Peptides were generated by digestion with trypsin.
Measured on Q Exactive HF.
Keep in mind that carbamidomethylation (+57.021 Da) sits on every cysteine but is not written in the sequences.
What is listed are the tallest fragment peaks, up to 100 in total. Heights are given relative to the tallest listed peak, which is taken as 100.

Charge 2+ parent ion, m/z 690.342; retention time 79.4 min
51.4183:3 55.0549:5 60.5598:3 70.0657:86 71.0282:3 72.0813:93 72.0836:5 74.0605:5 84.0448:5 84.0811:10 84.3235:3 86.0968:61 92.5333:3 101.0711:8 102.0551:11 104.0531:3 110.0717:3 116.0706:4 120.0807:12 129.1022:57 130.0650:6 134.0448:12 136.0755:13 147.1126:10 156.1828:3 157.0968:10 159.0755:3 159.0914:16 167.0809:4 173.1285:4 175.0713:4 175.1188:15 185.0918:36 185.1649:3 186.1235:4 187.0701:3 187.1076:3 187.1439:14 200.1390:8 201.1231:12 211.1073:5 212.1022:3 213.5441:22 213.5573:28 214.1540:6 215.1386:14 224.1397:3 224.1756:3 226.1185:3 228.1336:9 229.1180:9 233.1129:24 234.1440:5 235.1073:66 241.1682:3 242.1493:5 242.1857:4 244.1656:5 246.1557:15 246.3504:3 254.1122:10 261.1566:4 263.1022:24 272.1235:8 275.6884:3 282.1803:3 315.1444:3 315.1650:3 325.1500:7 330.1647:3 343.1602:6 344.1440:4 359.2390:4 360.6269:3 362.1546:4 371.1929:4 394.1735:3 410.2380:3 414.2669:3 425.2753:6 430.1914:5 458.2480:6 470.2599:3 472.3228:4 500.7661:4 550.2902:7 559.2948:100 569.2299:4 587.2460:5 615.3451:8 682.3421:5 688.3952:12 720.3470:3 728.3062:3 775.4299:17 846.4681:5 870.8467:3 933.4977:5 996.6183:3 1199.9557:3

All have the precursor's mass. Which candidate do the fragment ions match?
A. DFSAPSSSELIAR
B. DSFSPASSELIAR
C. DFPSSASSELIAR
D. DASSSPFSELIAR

C; DFPSSASSELIAR.

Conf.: 99%
Peaks accounted for: 70.0657 (imm(P)), 84.0448 (imm(E-H2O)), 86.0968 (imm(L/I)), 102.0551 (imm(E)), 120.0807 (imm(F)), 175.1188 (y1), 235.1073 (a2), 246.1557 (y2), 254.1122 (int PSS-H2O), 263.1022 (b2), 272.1235 (int PSS), 330.1647 (int SEL), 343.1602 (int PSSA), 359.2390 (y3), 430.1914 (int PSSAS), 458.2480 (y9-H2O++), 472.3228 (y4), 550.2902 (y11-H2O++), 559.2948 (y11++), 587.2460 (b6-H2O), 688.3952 (y6), 775.4299 (y7), 846.4681 (y8), 933.4977 (y9)